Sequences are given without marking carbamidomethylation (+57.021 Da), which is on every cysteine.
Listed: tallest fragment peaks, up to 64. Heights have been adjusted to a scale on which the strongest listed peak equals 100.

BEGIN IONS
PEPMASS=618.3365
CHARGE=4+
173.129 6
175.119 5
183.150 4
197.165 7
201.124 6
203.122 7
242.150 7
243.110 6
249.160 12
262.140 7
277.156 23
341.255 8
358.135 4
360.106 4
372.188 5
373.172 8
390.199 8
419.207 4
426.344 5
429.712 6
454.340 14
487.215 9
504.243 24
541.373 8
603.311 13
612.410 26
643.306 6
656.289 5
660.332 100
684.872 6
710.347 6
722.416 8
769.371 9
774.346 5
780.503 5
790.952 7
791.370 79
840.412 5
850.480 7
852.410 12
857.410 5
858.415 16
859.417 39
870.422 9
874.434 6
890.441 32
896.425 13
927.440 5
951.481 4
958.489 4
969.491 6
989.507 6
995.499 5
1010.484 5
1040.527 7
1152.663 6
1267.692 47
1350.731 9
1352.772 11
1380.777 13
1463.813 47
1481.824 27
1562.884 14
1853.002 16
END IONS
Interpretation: KVLISAPAKDEDITVVMGVNQDK
Estimated probability: 0.99
Other candidates: none close
PTMs: none
Chemical formula: C107H184N28O36S
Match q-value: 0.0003
Organism: Streptomyces rimosus
Precursor neutral mass: 2469.317 Da
Peak assignments: y6 = 660.332, y7 = 791.370, b12 = 1267.692, b14-H2O = 1463.813, y8 = 890.441, b14 = 1481.824, b6 = 612.410, y4 = 504.243, b4 = 454.340, b15-H2O = 1562.884, y5 = 603.311, b13 = 1380.777, y4-NH3 = 487.215, y3-NH3 = 373.172, b3 = 341.255, y3 = 390.199, b5 = 541.373, y2 = 262.140, b15²⁺ = 790.952, internal IS = 201.124, internal NQ = 243.110, b11 = 1152.663, internal IS-CO = 173.129, y9 = 989.507, y6-NH3 = 643.306, y3-H2O = 372.188, b8 = 780.503, internal PAKDED = 656.289, y7-NH3 = 774.346, a4 = 426.344, internal NQD = 358.135, internal DED = 360.106

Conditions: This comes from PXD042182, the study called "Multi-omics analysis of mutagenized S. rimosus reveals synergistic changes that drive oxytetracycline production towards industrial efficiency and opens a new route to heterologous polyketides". Organism: Streptomyces rimosus subsp. rimosus. Experimental condition: material: cells. Digestion protease: trypsin. Data were collected on Q Exactive HF. Multiply charged fragments may be listed at their singly charged m/z, since the data were charge-deconvoluted.